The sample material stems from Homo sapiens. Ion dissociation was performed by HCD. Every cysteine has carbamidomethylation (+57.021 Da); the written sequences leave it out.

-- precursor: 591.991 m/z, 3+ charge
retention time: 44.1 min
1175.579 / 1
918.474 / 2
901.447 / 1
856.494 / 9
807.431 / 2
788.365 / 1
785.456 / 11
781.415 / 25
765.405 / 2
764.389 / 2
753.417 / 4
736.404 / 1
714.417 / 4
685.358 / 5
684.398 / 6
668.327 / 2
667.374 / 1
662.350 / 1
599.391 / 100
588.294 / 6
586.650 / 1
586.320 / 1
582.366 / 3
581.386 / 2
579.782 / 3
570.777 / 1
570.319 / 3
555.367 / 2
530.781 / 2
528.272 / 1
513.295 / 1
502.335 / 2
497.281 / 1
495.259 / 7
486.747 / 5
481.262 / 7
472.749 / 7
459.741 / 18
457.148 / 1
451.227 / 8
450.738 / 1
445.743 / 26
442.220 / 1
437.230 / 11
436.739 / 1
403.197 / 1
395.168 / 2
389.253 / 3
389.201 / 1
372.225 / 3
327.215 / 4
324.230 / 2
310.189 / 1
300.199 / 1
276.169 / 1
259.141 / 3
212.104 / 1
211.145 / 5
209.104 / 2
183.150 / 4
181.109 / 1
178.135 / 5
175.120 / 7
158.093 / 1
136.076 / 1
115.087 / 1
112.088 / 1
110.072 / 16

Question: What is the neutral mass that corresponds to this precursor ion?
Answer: The neutral mass is 1772.951 Da, from (m/z − 1.00728) × 3.

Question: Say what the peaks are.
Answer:
175.12: y1 +R
276.17: y2 +T
389.25: y3 +I
502.34: y4 +I
599.39: y5 +P
300.20: y5^2
714.42: y6 +D
785.46: y7 +A
856.49: y8 +A
497.28: y9^2 +H
327.22: b3 +LGR
513.30: b4 +W
570.32: b5 +G
667.37: b6 +P
781.42: b7 +N
918.47: b8 +H
459.74: b8^2
495.26: b9^2 +A
530.78: b10^2 +A
1175.58: b11 +D
588.29: b11^2
158.09: y1-17
259.14: y2-17
372.23: y3-17
581.39: y5-18
582.37: y5-17
310.19: b3-17
764.39: b7-17
901.45: b8-17
450.74: b8-18^2
451.23: b8-17^2
486.75: b9-17^2
579.78: b11-17^2
753.42: a7
586.32: precursor-17^3
181.11: internal-HA-28
183.15: internal-PI-28
209.10: internal-HA
211.15: internal-PI
212.10: internal-PN
324.23: internal-PII
395.17: internal-HAAD
110.07: imm. H
112.09: imm. R-17
586.65: precursor-17^3 isotope

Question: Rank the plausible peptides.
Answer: {"LGRWGPNHAADPIITR": "99%"}

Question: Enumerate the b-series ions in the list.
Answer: b3, b4, b5, b6, b7, b8, b9, b10 and b11.

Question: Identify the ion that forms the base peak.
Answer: Peak m/z 599.391 -> y5: the last 5 residues (PIITR), charge 1+.

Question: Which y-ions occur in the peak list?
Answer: y1, y2, y3, y4, y5, y6, y7, y8 and y9.

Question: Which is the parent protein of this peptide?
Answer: ADP-ribose pyrophosphatase, mitochondrial (NUDT9, Q9BW91), residues 162 to 177.